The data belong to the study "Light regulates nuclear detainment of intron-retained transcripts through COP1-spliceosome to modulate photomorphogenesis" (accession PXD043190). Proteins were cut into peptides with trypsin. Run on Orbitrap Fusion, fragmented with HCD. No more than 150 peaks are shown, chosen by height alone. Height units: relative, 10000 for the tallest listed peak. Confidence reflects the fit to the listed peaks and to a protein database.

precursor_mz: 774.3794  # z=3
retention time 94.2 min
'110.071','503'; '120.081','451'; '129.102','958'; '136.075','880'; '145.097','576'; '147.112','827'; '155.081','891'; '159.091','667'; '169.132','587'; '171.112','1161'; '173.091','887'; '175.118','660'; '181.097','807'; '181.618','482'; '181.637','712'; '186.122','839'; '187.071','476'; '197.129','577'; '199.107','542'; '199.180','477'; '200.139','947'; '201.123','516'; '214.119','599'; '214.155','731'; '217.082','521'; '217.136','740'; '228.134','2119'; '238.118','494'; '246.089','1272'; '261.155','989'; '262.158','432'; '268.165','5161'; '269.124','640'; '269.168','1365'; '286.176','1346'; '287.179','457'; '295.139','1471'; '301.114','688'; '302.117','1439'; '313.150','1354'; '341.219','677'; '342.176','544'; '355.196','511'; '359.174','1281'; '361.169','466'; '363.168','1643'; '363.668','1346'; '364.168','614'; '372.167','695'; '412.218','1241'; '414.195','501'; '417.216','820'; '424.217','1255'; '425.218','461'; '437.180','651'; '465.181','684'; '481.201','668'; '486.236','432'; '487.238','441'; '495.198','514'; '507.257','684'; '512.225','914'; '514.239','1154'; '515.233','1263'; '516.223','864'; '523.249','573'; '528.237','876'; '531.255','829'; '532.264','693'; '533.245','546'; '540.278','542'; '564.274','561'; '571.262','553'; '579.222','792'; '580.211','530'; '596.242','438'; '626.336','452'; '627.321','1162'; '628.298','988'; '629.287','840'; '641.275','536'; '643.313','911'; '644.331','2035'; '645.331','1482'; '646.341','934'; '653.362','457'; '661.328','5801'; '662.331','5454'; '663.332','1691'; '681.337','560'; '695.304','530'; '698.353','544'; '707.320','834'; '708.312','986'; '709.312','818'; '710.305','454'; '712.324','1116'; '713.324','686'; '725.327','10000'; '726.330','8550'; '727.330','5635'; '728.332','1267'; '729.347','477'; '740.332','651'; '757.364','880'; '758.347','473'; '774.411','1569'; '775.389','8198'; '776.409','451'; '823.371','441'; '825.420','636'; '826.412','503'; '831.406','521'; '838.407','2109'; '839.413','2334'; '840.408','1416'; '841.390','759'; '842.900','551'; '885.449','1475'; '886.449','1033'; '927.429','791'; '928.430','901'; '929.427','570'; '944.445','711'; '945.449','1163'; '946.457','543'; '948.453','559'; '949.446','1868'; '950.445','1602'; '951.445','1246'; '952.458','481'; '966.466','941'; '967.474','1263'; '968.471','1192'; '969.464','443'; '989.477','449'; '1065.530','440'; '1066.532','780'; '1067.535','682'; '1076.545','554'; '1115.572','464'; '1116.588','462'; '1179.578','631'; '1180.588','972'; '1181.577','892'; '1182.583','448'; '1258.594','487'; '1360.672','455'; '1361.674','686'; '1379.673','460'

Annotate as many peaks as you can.
147.11: y1
261.16: y2
424.22: y3
725.33: y6
363.17: y6++
838.41: y7
966.47: y8
1065.53: y9
1179.58: y10
173.09: b2
286.18: b3
417.22: b4
531.26: b5
944.45: b9
129.10: y1-H2O
507.26: y4-CH4SO
564.27: y5-CH4SO
661.33: y6-CH4SO
774.41: y7-CH4SO
949.45: y8-NH3
155.08: b2-H2O
268.17: b3-H2O
514.24: b5-NH3
626.34: b6-H2O
627.32: b6-NH3
698.35: b7-NH3
927.43: b9-NH3
145.10: a2
171.11: internal-PT-CO
181.10: internal-PT-H2O
186.12: internal-NV-CO
187.07: internal-AD
199.11: internal-PT
200.14: internal-NI-CO
214.12: internal-NV
228.13: internal-NI
246.09: internal-MN
295.14: internal-NPT-H2O
301.11: internal-ADN
302.12: internal-PGM[Oxidation]
313.15: internal-NPT
341.22: internal-VQL
342.18: internal-NVQ
359.17: internal-LMN
412.22: internal-PTNV
414.20: internal-NIAD
465.18: internal-PGM[Oxidation]Y
540.28: internal-PTNVQ
579.22: internal-PGM[Oxidation]YN
653.36: internal-PTNVQL
136.08: immonium Y
262.16: y2 M+1
269.17: b3-H2O M+1
287.18: b3 M+1
363.67: y6++ M+1
364.17: y6++ M+2
425.22: y3 M+1
726.33: y6 M+1
727.33: y6 M+2
728.33: y6 M+3
928.43: b9-NH3 M+1
929.43: b9-NH3 M+2
950.45: y8-NH3 M+1
951.45: y8-NH3 M+2

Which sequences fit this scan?
ATLMNIADNPTNVQLPGM[Oxidation]YNK (confidence 0.95); ATLMNIADNPTNVQLP[Oxidation]GMYNK (confidence 0.05)

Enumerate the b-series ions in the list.
b2, b3, b4, b5 and b9.